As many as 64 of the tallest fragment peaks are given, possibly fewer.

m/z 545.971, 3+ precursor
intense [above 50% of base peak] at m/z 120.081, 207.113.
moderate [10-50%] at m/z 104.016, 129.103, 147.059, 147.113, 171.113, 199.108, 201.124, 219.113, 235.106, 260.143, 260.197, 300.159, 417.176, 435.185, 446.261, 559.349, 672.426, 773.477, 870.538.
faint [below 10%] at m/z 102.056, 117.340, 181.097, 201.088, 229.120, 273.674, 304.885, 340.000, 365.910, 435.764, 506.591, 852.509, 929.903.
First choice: SFEAFAIPTIIGEIK
Confidence in the match: 99%
Mods: none
Chemical formula: C78H122N16O22
Share of listed intensity explained: 80%
Cleavages seen: 9 of 14
From protein: RNA polymerase sigma-B factor (sigB, P06574)
Protein positions: 81-95
Protein's organism: Bacillus subtilis
Measured neutral mass: 1634.891 Da
Explained peaks: E immonium 102.056, F immonium 120.081, y1-H2O 129.103, y1 147.113, int IG 171.113, int PT-H2O 181.097, int PT 199.108, int EA 201.088, a2 207.113, int AF 219.113, b2 235.106, y2 260.197, b4-H2O 417.176, b4 435.185, y8 2+ 435.764, y4 446.261, y5 559.349, y6 672.426, y7 773.477, y8-H2O 852.509, y8 870.538

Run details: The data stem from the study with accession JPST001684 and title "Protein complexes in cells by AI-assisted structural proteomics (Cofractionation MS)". The sample under study is from Bacillus subtilis subsp. subtilis str. 168. Recorded for this sample: strain: 168. Protein digestion was performed with trypsin. Mass spectrometer used: Q Exactive.